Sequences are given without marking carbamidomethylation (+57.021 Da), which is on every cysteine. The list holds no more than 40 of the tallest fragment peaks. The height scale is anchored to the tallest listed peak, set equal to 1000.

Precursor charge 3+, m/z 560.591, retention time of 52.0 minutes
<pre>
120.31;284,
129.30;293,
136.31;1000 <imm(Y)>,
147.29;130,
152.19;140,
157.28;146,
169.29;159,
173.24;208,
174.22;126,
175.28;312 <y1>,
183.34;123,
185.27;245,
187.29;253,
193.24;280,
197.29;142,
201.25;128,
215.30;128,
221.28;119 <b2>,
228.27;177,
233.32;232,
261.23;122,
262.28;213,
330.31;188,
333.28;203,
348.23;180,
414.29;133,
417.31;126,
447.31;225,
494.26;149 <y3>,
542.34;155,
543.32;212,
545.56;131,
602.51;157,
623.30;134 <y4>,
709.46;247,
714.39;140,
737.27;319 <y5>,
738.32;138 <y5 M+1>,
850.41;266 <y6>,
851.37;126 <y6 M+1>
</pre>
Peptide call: GYYPSYVLNEW[Trp->Kynurenin]ER
P(correct): 0.85
Modified residues: oxidation to kynurenine on W11 | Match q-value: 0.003 | Protein: 6-phospho-beta-glucosidase BglA (bglA, Q46829) | Species: Escherichia coli | Measured neutral mass: 1678.751 Da | Order taken from the database: G1-Y2, Y3-V7, W11-E12

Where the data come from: The sample was sourced from Escherichia coli. Conditions of this sample: material: cell pellet; medium: Mueller-Hinton II broth; time: overnight culture. Digestion: trypsin. Acquired on Orbitrap Fusion Lumos with HCD. Fragments were measured at unit resolution, so match them within 0.5 m/z.